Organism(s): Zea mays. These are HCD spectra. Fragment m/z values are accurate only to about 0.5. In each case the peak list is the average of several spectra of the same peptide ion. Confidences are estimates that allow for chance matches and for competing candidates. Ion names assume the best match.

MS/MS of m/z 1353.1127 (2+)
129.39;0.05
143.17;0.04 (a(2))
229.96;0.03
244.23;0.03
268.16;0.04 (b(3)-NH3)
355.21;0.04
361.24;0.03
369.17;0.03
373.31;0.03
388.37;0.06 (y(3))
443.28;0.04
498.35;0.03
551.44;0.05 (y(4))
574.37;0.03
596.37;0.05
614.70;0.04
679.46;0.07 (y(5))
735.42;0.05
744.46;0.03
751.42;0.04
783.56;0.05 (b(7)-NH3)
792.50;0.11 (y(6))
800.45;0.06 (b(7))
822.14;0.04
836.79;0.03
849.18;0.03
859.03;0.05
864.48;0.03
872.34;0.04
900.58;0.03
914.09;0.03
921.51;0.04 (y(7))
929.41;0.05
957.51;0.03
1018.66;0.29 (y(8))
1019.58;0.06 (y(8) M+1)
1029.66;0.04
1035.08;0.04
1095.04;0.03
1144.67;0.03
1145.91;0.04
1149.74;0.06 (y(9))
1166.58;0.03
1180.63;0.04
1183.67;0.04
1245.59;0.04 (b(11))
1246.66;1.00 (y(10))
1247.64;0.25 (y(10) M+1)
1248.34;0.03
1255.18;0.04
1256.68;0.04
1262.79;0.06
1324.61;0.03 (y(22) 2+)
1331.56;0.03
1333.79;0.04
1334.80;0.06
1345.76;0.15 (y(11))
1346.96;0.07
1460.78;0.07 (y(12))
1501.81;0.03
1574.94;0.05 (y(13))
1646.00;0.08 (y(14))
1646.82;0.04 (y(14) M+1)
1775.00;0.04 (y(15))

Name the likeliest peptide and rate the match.
GLNEEQEMEANDVPMPELQYNVR, 99%

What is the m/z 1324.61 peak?
The peak at m/z 1324.61 belongs to y(22) 2+, i.e. the last 22 residues (LNEEQEMEANDVPMPELQYNVR), charge 2+.